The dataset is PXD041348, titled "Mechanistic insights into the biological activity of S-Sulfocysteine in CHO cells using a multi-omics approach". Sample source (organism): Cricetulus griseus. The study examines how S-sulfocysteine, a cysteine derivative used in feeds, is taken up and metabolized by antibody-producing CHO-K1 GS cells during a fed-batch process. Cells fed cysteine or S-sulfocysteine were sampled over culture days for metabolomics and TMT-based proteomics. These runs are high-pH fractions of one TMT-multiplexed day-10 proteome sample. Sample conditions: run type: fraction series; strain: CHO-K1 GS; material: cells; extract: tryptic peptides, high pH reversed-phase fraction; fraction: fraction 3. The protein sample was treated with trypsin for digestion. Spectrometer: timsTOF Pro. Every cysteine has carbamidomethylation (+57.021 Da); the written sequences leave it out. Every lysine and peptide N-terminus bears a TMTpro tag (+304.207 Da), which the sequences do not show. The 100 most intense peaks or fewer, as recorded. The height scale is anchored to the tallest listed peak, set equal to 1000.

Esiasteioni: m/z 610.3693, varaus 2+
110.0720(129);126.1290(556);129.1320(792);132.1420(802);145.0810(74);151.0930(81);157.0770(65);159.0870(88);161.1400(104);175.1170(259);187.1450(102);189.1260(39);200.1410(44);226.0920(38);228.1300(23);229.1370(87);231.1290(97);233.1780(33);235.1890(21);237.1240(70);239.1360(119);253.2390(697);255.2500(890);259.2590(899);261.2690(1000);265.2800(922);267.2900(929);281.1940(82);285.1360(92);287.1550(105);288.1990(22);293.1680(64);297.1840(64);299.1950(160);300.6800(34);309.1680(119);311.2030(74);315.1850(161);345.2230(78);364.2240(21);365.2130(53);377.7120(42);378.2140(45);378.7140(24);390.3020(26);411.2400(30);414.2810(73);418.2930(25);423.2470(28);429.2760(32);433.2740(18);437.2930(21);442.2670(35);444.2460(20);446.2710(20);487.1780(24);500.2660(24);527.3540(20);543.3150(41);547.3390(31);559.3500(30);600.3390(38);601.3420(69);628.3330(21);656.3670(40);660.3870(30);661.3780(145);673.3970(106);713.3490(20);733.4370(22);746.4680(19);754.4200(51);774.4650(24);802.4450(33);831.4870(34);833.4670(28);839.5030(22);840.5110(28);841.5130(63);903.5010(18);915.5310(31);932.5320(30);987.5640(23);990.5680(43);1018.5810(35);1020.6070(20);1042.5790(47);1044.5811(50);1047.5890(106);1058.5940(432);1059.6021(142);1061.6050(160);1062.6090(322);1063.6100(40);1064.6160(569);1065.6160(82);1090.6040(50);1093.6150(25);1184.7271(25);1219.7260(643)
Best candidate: IENIGTLR
Confidence in the match: 0.90
Elemental formula: C47[13C]7H95N13[15N]2O16
Calculated mass: 1218.7257 Da
Precursor error: -1.3 ppm
Matched intensity: 25%
Cleavages seen: 7 of 7
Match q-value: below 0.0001
Source protein: Protein phosphatase 1 regulatory subunit 7 (Ppp1r7, A0A8C2LDW2)
Residues: 180-187
Species: Cricetulus griseus
Measured neutral mass: 1218.724 Da
Order not shown by the fragments: none
Assignments: [(132.1420, "reporter"), (129.1320, "reporter"), (1219.7260, "p"), (126.1290, "reporter"), (175.1170, "y1"), (661.3780, "b3"), (673.3970, "y6"), (656.3670, "y6-17"), (831.4870, "b5"), (802.4450, "y7"), (547.3390, "b2"), (932.5320, "b6"), (559.3500, "y5"), (390.3020, "a1"), (418.2930, "b1"), (774.4650, "b4"), (288.1990, "y2"), (446.2710, "y4"), (746.4680, "a4")]